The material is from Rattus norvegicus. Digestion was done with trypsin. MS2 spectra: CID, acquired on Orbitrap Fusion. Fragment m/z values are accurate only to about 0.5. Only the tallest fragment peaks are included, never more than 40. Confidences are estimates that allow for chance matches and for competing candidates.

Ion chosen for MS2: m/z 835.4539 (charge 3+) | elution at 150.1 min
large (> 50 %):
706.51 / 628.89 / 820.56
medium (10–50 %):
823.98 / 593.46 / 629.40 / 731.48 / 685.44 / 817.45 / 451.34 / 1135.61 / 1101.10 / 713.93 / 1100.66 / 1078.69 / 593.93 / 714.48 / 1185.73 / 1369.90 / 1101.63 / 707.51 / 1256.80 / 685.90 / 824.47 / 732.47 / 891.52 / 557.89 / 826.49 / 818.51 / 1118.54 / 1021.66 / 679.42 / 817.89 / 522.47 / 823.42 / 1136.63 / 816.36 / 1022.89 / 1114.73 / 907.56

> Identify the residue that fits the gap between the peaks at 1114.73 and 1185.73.
Taking the difference yields 71.00, in agreement with alanine (A), residue mass 71.04.

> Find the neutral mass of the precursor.
The neutral mass is 2503.340 Da, from (m/z − 1.00728) × 3.

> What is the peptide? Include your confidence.
[iTRAQ8plex]-YVASYLLAALGGNSNPSAK[iTRAQ8plex] (confident, 99%)

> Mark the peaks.
451.34 [y1 +K[iTRAQ8plex]], 522.47 [y2 +A], 706.51 [y4 +PS], 820.56 [y5 +N], 907.56 [y6 +S], 1021.66 [y7 +N], 1078.69 [y8 +G], 1135.61 [y9 +G], 1114.73 [b7], 557.89 [b7²⁺], 1185.73 [b8 +A], 1256.80 [b9 +A], 628.89 [b9²⁺], 1369.90 [b10 +L], 685.44 [b10²⁺], 713.93 [b11²⁺ +G], 1136.63 [y9 13C]

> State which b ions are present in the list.
b7, b8, b9, b10 and b11.

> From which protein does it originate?
Large ribosomal subunit protein P2 (Rplp2, P02401), residues 3 to 21; number of other genes with the same peptide: 2.

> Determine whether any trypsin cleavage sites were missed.
None present.

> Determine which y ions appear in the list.
y1, y2, y4, y5, y6, y7, y8 and y9.